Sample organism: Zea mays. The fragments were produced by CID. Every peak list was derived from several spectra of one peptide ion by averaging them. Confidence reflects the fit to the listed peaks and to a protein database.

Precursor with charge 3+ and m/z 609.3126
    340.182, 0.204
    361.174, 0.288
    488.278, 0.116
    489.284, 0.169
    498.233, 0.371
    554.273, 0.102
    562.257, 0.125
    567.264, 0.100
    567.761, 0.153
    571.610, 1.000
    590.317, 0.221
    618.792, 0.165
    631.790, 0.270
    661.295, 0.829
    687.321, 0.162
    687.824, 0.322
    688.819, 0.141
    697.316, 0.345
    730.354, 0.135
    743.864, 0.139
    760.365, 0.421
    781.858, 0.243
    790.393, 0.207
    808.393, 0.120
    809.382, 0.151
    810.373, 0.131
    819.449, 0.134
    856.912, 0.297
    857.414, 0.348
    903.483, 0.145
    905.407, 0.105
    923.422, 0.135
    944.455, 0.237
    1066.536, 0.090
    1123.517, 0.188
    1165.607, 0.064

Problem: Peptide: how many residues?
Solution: Length: 15 residues.

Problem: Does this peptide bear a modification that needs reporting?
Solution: Yes, this peptide carries deamidation on N14.

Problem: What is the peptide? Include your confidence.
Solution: LPELHLEAYVYHAN[Deamidated]R
Certainty: 99%
Other candidates: none

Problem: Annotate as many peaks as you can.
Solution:
361.17 y3+
498.23 y4+
661.30 y5+
760.37 y6+
923.42 y7+
1123.52 y9+
562.26 y9++
618.79 y10++
687.32 y11++
743.86 y12++
808.39 y13++
856.91 y14++
571.61 y14+++
340.18 b3+
590.32 b5+
903.48 b8+
1066.54 b9+
1165.61 b10+
857.41 y14++ isotope